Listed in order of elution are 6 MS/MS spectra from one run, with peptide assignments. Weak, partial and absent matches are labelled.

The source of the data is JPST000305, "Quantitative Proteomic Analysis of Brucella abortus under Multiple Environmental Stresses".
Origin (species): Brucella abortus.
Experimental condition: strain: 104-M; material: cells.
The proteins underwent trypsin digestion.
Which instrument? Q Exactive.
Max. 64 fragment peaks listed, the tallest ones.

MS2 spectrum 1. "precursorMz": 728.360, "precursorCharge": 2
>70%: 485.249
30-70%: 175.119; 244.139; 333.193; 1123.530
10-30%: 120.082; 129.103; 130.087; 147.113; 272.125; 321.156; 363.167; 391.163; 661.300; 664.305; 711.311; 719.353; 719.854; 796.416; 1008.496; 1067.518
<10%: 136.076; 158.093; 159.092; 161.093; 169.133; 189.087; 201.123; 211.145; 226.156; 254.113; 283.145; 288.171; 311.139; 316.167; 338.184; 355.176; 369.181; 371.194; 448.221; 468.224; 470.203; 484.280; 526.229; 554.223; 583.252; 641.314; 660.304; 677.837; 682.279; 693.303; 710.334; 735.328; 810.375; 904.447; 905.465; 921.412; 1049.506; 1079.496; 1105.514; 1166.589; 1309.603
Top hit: TSTVGSIKPDDWK with a sodium ion in place of a proton (+21.982 Da) (unlocalised)
Posterior probability: 90%
Fragment matches:
y1 147.113
y2 333.193
y3 448.221
y5 682.279
y6 810.375
y9 1067.518
y10 1166.589
y12²⁺ 677.837
b2 189.087
b10 1008.496
b11 1123.530
b12 1309.603
y1-H2O 129.103
y1-NH3 130.087
y2-NH3 316.167
y9-H2O 1049.506
b3-H2O 272.125
b4-H2O 371.194
b11-H2O 1105.514
a2 161.093
precursor-H2O²⁺ 719.353
precursor-NH3²⁺ 719.854
internal-KPD(na) 363.167
W immonium 159.092

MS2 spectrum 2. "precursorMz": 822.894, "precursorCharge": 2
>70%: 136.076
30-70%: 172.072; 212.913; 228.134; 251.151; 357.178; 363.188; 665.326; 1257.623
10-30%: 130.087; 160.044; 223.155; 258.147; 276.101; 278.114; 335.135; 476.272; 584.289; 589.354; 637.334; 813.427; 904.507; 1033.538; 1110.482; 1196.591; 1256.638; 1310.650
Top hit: NGYNYEDSILLSEK
Posterior probability: 99%
Fragment matches:
y3 363.188
y4 476.272
y5 589.354
y8 904.507
y9 1033.538
y10 1196.591
y11 1310.650
b2 172.072
b3 335.135
y1-NH3 130.087
y2-H2O 258.147
internal-YN 278.114
Y immonium 136.076

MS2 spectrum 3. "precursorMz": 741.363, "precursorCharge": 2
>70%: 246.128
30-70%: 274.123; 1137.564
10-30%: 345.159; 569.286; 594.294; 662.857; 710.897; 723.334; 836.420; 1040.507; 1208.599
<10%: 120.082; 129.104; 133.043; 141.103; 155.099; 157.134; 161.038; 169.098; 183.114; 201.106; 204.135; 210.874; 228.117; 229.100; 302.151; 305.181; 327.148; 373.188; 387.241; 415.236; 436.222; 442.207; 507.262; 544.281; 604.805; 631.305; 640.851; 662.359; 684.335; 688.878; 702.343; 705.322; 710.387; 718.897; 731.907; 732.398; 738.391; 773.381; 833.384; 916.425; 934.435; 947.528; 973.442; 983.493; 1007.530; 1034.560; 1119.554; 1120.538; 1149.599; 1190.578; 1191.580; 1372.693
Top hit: C(cam)IAPGFIESAMTGK
Posterior probability: 99%
Fragment matches:
y2 204.135
y3 305.181
y4 436.222
y5 507.262
y6 594.294
y7 723.334
y8 836.420
y9 983.493
y10 1040.507
y11 1137.564
y11²⁺ 569.286
y12 1208.599
y12²⁺ 604.805
b2 274.123
b3 345.159
b4 442.207
y1-H2O 129.104
y7-H2O 705.322
y11-H2O 1119.554
y11-NH3 1120.538
y12-H2O 1190.578
y12-NH3 1191.580
b3-H2O 327.148
a1 133.043
a2 246.128
internal-AP-CO 141.103
internal-AP 169.098
internal-PGF 302.151
internal-APGF 373.188
internal-PGFI 415.236
internal-PGFIE 544.281
F immonium 120.082

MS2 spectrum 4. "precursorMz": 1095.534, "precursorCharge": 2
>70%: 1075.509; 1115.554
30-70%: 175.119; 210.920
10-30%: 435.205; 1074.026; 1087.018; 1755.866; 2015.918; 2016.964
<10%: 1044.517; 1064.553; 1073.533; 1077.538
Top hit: AYYTLVNIDAPAAAVAEMER, carrying a sodium ion in place of a proton (+21.982 Da) at an undetermined site
Posterior probability: 40%
Fragment matches:
y1 175.119
y3 435.205
y10 1044.517
y11 1115.554
b9 1075.509
b17 1755.866
precursor-NH3²⁺ 1087.018

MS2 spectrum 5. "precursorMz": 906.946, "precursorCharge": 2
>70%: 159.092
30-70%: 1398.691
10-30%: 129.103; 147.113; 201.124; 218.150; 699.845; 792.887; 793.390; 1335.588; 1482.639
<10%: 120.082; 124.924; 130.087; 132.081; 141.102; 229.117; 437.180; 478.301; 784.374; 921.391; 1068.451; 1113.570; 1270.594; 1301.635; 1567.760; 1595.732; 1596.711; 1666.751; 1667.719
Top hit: DIWPSTQEIQDFIAK with a sodium ion in place of a proton (+21.982 Da); the site is not settled
Posterior probability: 90%
Fragment matches:
y1 147.113
y2 218.150
y4 478.301
y9 1113.570
y11 1301.635
y12 1398.691
y12²⁺ 699.845
y13²⁺ 792.887
b2 229.117
b11 1335.588
b12 1482.639
b13 1595.732
b14 1666.751
y1-H2O 129.103
y1-NH3 130.087
y13-NH3 1567.760
y13-NH3²⁺ 784.374
a2 201.124
F immonium 120.082
W immonium 159.092
y13²⁺ M+1 793.390

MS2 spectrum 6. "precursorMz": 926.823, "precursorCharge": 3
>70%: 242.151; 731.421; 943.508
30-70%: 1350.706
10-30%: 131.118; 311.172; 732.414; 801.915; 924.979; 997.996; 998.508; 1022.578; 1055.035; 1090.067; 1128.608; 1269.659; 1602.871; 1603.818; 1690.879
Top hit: LQSVATALFASSPFTEGKPN(deam)GLLSWR
Posterior probability: 90%
Fragment matches:
y6 731.421
y8 943.508
y10 1128.608
y14²⁺ 801.915
y18²⁺ 997.996
y20²⁺ 1090.067
b2 242.151
b3-H2O 311.172